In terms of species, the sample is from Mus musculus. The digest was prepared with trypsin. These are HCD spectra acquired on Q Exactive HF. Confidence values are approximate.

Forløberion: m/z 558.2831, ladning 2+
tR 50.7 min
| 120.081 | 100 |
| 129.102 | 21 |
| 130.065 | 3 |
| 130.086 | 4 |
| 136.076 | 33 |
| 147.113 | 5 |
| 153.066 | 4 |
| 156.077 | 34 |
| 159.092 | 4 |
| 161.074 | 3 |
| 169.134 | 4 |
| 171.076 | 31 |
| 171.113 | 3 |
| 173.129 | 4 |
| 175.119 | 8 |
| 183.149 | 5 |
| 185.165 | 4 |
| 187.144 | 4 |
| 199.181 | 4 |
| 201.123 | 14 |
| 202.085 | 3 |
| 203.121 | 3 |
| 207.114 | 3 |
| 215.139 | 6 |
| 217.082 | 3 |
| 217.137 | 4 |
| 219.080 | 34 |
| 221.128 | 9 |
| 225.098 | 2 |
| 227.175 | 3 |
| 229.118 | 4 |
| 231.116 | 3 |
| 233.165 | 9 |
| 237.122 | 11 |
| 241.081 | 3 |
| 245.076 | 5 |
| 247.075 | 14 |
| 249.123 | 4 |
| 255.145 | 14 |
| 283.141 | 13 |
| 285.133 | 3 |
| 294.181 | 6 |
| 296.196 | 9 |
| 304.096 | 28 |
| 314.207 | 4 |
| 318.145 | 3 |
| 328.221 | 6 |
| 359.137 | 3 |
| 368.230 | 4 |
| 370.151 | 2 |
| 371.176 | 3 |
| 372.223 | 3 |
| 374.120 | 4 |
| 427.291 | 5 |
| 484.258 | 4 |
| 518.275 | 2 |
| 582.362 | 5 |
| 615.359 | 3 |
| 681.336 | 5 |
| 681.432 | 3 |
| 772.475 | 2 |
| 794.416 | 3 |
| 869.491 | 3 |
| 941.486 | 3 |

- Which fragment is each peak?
  156.077 y1
219.080 a2
247.075 b2
255.145 y2
296.196 internal-VTI-H2O
304.096 b3
314.207 internal-VTI
328.221 internal-TIL
368.230 y3
427.291 internal-VTIL
582.362 y5
681.432 y6
869.491 y8

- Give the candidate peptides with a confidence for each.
  DMGMVTILVH (confident)